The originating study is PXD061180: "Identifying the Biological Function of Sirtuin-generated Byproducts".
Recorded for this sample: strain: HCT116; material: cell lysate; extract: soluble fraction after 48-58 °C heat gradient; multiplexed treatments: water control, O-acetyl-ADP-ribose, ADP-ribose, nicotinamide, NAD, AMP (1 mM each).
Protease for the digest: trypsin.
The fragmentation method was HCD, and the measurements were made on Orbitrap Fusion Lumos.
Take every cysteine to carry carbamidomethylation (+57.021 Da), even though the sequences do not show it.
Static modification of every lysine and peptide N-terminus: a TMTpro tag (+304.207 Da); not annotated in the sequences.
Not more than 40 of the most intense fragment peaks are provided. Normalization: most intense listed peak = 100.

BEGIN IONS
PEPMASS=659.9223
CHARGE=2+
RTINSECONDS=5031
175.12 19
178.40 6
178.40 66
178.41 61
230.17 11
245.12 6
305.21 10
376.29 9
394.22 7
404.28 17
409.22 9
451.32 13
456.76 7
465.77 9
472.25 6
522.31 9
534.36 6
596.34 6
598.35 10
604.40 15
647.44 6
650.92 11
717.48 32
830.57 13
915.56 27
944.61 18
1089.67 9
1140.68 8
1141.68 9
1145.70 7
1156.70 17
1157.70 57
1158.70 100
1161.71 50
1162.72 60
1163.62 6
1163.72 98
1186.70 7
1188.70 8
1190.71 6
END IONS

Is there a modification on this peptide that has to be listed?
Negative.

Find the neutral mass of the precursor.
Applying (m/z − 1.00728) × 2 yields 1317.830 Da.

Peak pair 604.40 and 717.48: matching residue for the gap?
The gap is 113.08, which matches leucine or isoleucine (L/I), residue mass 113.08.

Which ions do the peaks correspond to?
  717.48 b4
  915.56 y8
  175.12 y1
  944.61 b6
  404.28 b1
  604.40 b3
  830.57 b5
  650.92 precursor-H2O^2+
  305.21 tag ion
  376.29 a1
  472.25 y4-NH3
  245.12 y2-NH3

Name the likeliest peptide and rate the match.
{"VSLLLNLSR": 0.99}

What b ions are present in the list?
b1, b3, b4, b5 and b6.

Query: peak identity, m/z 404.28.
m/z 404.28: b1, the first residue (V), charge 1+.